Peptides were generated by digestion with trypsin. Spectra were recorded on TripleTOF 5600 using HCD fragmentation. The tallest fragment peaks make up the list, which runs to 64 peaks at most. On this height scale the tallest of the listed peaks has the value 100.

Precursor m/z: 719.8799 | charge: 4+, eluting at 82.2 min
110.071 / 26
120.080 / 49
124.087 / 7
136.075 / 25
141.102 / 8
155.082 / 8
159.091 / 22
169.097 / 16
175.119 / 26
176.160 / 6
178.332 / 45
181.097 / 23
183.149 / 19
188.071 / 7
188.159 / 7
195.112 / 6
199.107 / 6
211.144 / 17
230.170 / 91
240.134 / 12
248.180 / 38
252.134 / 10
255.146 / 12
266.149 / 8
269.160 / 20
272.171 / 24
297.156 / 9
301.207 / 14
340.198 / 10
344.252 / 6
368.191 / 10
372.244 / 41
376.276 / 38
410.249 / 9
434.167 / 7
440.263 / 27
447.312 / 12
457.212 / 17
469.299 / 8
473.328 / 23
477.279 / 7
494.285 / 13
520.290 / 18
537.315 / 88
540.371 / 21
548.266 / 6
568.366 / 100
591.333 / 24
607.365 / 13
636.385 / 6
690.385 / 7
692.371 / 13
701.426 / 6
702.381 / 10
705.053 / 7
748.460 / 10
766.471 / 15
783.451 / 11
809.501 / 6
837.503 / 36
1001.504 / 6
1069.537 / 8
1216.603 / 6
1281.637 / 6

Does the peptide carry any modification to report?
The answer is yes: a TMT 6/10/11-plex tag on the N-terminus.

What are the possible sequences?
{"[TMT6plex]-AAPVPTAPAAGAPLMDFGNDFVPPAPR": "99%"}

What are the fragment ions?
imm. F = 120.080, int. AP-CO = 141.102, int. AP = 169.097, y1 = 175.119, int. PT-H2O = 181.097, int. PL-CO = 183.149, int. PP = 195.112, int. PT = 199.107, int. PL = 211.144, intact tag = 230.170, int. APA = 240.134, y2-NH3 = 255.146, int. PPA = 266.149, y5++ = 269.160, y2 = 272.171, int. PAAG = 297.156, b1 = 301.207, a2 = 344.252, int. PAAGA = 368.191, b2 = 372.244, int. DFGN = 434.167, y4 = 440.263, int. PLMD = 457.212, b3 = 469.299, y5-NH3 = 520.290, y5 = 537.315, a4 = 540.371, b4 = 568.366, y6 = 636.385, b6-H2O = 748.460, b6 = 766.471, y7 = 783.451, b7 = 837.503, y10 = 1069.537, y11 = 1216.603

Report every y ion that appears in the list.
y1, y2, y4, y5, y6, y7, y10 and y11.